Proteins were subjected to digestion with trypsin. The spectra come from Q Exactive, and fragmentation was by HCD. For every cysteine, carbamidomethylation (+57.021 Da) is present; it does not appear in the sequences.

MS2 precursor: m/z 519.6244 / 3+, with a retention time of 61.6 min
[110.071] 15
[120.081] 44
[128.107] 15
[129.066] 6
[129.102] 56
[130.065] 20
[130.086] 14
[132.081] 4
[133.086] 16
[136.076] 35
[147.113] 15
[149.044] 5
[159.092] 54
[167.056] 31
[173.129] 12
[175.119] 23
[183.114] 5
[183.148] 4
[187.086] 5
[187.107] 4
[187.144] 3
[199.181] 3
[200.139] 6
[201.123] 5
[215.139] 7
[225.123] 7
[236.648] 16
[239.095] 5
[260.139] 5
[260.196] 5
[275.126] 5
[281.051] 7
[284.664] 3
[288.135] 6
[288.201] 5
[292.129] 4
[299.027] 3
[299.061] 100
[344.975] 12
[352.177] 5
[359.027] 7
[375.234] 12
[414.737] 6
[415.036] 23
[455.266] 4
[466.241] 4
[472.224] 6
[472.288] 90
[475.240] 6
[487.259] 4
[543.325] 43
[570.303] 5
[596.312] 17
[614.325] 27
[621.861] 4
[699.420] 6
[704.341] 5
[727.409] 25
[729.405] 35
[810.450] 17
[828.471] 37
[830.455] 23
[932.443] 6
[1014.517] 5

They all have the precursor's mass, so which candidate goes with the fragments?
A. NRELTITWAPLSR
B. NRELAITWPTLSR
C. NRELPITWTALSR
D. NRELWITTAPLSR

Result: A, NRELTITWAPLSR.

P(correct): 99%
Ions assigned:
- y1, 175.119
- y3, 375.234
- y4, 472.288
- y4^2, 236.648
- y5, 543.325
- y6, 729.405
- y7, 830.455
- b5, 614.325
- b6, 727.409
- b7^2, 414.737
- y4-NH3, 455.266
- b5-H2O, 596.312
- b7-H2O, 810.450
- a6, 699.420
- internal LS-CO, 173.129
- internal LS-H2O, 183.114
- internal LT-CO, 187.144
- internal LS, 201.123
- internal LT, 215.139
- internal TW-CO, 260.139
- internal TW, 288.135
- imm. W, 159.092